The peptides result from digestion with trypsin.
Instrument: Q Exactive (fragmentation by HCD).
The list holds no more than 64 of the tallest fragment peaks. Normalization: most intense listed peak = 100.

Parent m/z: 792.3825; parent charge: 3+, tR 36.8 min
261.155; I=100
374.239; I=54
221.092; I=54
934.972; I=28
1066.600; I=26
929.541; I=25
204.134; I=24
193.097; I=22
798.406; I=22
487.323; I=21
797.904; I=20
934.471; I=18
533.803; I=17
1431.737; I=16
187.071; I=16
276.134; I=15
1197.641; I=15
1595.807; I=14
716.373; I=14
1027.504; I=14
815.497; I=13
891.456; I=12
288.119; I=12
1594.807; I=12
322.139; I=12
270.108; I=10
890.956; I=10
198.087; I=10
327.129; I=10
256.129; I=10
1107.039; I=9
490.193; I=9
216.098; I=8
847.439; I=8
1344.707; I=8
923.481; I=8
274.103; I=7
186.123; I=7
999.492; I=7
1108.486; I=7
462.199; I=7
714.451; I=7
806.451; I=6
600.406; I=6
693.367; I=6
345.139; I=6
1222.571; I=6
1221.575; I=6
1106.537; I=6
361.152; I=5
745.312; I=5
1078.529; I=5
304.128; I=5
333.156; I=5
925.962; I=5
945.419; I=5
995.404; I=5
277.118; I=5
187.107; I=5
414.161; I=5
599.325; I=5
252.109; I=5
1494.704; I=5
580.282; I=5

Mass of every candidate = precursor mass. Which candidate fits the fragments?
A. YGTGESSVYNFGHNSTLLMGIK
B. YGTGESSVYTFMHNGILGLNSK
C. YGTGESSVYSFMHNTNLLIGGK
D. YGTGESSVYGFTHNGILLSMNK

The answer is YGTGESSVYSFMHNTNLLIGGK, option C.

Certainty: 0.99
Fragment assignments:
mz,ion
186.123,y2-H2O
187.071,int(GE)
187.107,y2-NH3
193.097,a2
198.087,int(NT-H2O)
204.134,y2
216.098,int(NT)
221.092,b2
252.109,int(HN)
261.155,y3
270.108,int(TGE-H2O)
274.103,int(GES)
288.119,int(TGE)
304.128,b3-H2O
322.139,b3
345.139,int(GTGE)
361.152,b4-H2O
374.239,y4
487.323,y5
490.193,b5-H2O
533.803,y10^2
599.325,y11^2
600.406,y6
714.451,y7
716.373,y13^2
797.904,y14^2
798.406,y14^2 isotope
815.497,y8
847.439,y15^2
890.956,y16^2
891.456,y16^2 isotope
925.962,y17-NH3^2
929.541,y9
934.471,y17^2
934.972,y17^2 isotope
1027.504,y19^2
1066.600,y10
1106.537,y21^2
1107.039,y21^2 isotope
1197.641,y11
1344.707,y12
1431.737,y13
1594.807,y14
1595.807,y14 isotope